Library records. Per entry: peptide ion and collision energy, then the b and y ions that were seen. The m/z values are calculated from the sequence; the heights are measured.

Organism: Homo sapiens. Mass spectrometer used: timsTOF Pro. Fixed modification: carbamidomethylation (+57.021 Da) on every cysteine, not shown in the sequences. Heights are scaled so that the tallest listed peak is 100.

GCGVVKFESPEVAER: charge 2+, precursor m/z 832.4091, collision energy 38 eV
275.081 | 36 "b(3)"; 374.149 | 60 "b(4)"; 375.199 | 50 "y(3)"; 473.218 | 43 "b(5)"; 601.313 | 11 "b(6)"
603.310 | 48 "y(5)"; 700.362 | 44 "y(6)"; 748.381 | 27 "b(7)"; 787.394 | 46 "y(7)"; 877.424 | 20 "b(8)"
916.437 | 31 "y(8)"; 1063.505 | 100 "y(9)"; 1191.600 | 10 "y(10)"; 1290.669 | 42 "y(11)"; 1446.759 | 11 "y(13)"

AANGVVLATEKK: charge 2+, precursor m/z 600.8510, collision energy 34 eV
275.208 | 26 "y(2)"; 314.146 | 30 "b(4)"; 404.250 | 28 "y(3)"; 413.214 | 38 "b(5)"; 505.298 | 30 "y(4)"
576.335 | 39 "y(5)"; 689.419 | 74 "y(6)"; 788.488 | 100 "y(7)"; 797.452 | 28 "b(9)"; 887.556 | 38 "y(8)"
944.578 | 48 "y(9)"; 1058.620 | 21 "y(10)"; 1129.658 | 33 "y(11)"

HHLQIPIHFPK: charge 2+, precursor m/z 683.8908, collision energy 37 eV
244.166 | 100 "y(2)"; 275.125 | 53 "b(2)"; 388.209 | 33 "b(3)"; 391.234 | 67 "y(3)"; 516.268 | 44 "b(4)"
528.293 | 29 "y(4)"; 629.352 | 72 "b(5)"; 641.377 | 46 "y(5)"; 726.405 | 47 "b(6)"; 738.430 | 43 "y(6)"
839.489 | 99 "b(7)"; 851.514 | 41 "y(7)"; 976.548 | 18 "b(8)"; 979.572 | 38 "y(8)"; 1092.656 | 17 "y(9)"
1123.616 | 19 "b(9)"

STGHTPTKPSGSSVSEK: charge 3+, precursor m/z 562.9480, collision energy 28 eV
276.155 | 33 "y(2)"; 363.187 | 42 "y(3)"; 383.167 | 16 "b(4)"; 439.217 | 80 "y(9)++"; 454.235 | 60 "b(9)++"
484.215 | 100 "b(5)"; 503.264 | 32 "y(10)++"; 549.288 | 29 "y(5)"; 569.778 | 20 "b(12)++"; 636.320 | 12 "y(6)"
652.838 | 15 "y(13)++"; 682.315 | 24 "b(7)"; 693.341 | 52 "y(7)"; 749.878 | 16 "y(15)++"; 770.866 | 15 "b(16)++"
780.373 | 6 "y(8)"; 810.410 | 33 "b(8)"; 877.426 | 32 "y(9)"; 1005.521 | 12 "y(10)"; 1203.622 | 16 "y(12)"

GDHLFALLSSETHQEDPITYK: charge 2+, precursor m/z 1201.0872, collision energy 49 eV
310.115 | 22 "b(3)"; 310.176 | 17 "y(2)"; 411.224 | 12 "y(3)"; 423.199 | 28 "b(4)"; 524.308 | 4 "y(4)"
570.267 | 23 "b(5)"; 621.361 | 100 "y(5)"; 641.304 | 20 "b(6)"; 736.388 | 22 "y(6)"; 754.388 | 16 "b(7)"
865.430 | 41 "y(7)"; 867.472 | 14 "b(8)"; 954.504 | 18 "b(9)"; 993.489 | 11 "y(8)"; 1130.548 | 4 "y(9)"
1231.595 | 32 "y(10)"; 1408.686 | 10 "b(13)"; 1447.670 | 4 "y(12)"; 1534.702 | 8 "y(13)"; 1536.744 | 10 "b(14)"

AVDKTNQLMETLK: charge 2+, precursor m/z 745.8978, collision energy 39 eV
260.197 | 30 "y(2)"; 286.140 | 64 "b(3)"; 361.245 | 83 "y(3)"; 414.235 | 100 "b(4)"; 490.287 | 85 "y(4)"
515.282 | 65 "b(5)"; 621.328 | 93 "y(5)"; 629.325 | 33 "b(6)"; 734.412 | 62 "y(6)"; 757.384 | 87 "b(7)"
862.470 | 99 "y(7)"; 870.468 | 36 "b(8)"; 976.513 | 72 "y(8)"; 1001.508 | 77 "b(9)"; 1077.561 | 57 "y(9)"
1130.551 | 19 "b(10)"; 1205.656 | 54 "y(10)"; 1231.599 | 39 "b(11)"; 1320.683 | 70 "y(11)"

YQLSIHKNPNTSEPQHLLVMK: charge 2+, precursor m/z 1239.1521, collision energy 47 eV
492.245 | 59 "b(4)"; 603.390 | 41 "y(5)"; 740.449 | 85 "y(6)"; 742.388 | 15 "b(6)"; 870.483 | 100 "b(7)"

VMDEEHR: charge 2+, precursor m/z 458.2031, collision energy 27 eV
312.178 | 100 "y(2)"; 346.143 | 10 "b(3)"; 441.220 | 67 "y(3)"; 475.186 | 19 "b(4)"; 570.263 | 20 "y(4)"
604.228 | 9 "b(5)"; 685.290 | 15 "y(5)"; 741.287 | 3 "b(6)"

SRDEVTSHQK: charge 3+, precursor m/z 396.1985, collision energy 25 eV
275.171 | 30 "y(2)"; 359.167 | 31 "b(3)"; 412.230 | 30 "y(3)"; 488.210 | 80 "b(4)"; 499.262 | 100 "y(4)"
587.278 | 33 "b(5)"; 600.310 | 34 "y(5)"; 688.326 | 22 "b(6)"; 775.358 | 6 "b(7)"

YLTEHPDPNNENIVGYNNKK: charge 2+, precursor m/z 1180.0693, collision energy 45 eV
389.251 | 100 "y(3)"; 644.304 | 13 "b(5)"; 723.378 | 27 "y(6)"; 741.357 | 12 "b(6)"; 856.384 | 14 "b(7)"
1181.522 | 47 "b(10)"

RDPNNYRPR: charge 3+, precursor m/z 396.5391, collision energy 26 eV
272.135 | 100 "b(2)"; 272.172 | 56 "y(2)"; 369.188 | 60 "b(3)"; 410.215 | 50 "y(6)++"; 428.273 | 21 "y(3)"
458.723 | 41 "b(7)++"; 458.741 | 66 "y(7)++"; 483.231 | 25 "b(4)"; 516.255 | 55 "y(8)++"; 597.274 | 92 "b(5)"
705.379 | 44 "y(5)"; 760.337 | 40 "b(6)"; 819.422 | 23 "y(6)"

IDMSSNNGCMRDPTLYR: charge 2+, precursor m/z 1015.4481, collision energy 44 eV
360.159 | 30 "b(3)"; 451.266 | 27 "y(3)"; 649.367 | 100 "y(5)"; 764.394 | 43 "y(6)"; 1381.529 | 64 "b(12)"

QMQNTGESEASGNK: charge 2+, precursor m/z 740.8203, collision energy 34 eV
260.106 | 38 "b(2)"; 318.177 | 15 "y(3)"; 388.165 | 28 "b(3)"; 405.209 | 43 "y(4)"; 476.246 | 65 "y(5)"
502.208 | 47 "b(4)"; 603.255 | 61 "b(5)"; 605.289 | 85 "y(6)"; 692.321 | 100 "y(7)"; 789.320 | 43 "b(7)"
821.364 | 52 "y(8)"; 876.352 | 57 "b(8)"; 878.385 | 78 "y(9)"; 979.433 | 47 "y(10)"; 1076.431 | 40 "b(10)"
1093.476 | 11 "y(11)"; 1163.463 | 12 "b(11)"; 1221.534 | 30 "y(12)"; 1352.575 | 33 "y(13)"